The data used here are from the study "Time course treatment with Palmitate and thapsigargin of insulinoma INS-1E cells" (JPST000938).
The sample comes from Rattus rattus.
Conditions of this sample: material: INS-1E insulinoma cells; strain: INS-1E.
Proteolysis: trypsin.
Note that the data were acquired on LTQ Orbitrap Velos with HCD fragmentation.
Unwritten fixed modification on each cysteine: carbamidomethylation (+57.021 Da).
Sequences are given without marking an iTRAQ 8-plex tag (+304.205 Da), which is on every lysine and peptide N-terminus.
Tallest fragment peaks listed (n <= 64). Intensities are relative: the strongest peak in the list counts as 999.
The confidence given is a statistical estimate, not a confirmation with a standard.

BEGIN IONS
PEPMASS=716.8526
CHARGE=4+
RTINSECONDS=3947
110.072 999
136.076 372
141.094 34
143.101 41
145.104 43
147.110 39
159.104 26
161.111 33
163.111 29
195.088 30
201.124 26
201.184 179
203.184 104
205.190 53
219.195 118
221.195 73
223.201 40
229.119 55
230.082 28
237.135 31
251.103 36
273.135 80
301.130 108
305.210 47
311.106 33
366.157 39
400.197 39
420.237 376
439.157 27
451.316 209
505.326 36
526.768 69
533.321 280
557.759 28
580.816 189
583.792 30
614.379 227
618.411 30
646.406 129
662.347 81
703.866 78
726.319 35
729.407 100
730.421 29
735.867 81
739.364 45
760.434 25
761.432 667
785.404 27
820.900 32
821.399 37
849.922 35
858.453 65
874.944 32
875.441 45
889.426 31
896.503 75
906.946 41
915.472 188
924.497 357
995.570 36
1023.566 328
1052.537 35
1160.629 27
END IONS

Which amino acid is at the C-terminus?
Lysine, symbol K.

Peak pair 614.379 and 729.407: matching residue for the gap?
Peak-to-peak difference 115.028; matches aspartate (D), residue mass 115.027.

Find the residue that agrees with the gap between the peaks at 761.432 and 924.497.
The separation is 163.065, consistent with tyrosine (Y) at residue mass 163.063.

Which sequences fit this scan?
DLIDYVHYM(ox)VENHGEDYK, probability 99%

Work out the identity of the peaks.
immonium H (110.072) | immonium Y (136.076) | int(HG) (195.088) | int(ID-CO) (201.124) | int(ID) (229.119) | int(VH) (237.135) | int(HY-CO) (273.135) | int(HY) (301.130) | intact tag (305.210) | int(YM(ox)) (311.106) | int(YVH) (400.197) | b1 (420.237) | int(HGED) (439.157) | y1 (451.316) | a2 (505.326) | y6++ (526.768) | b2 (533.321) | b7++ (580.816) | y7++ (583.792) | y2 (614.379) | a3 (618.411) | b3 (646.406) | b8++ (662.347) | y3 (729.407) | y3 isotope (730.421) | b9++ (735.867) | b4 (761.432) | b10++ (785.404) | b11++ (849.922) | y4 (858.453) | a5 (896.503) | b12++ (906.946) | y5 (915.472) | b5 (924.497) | a6 (995.570) | b6 (1023.566) | y6 (1052.537) | b7 (1160.629)

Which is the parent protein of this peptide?
Nucleolar protein 16 (Nop16, Q1RP77, Rattus norvegicus), residues 114 to 131.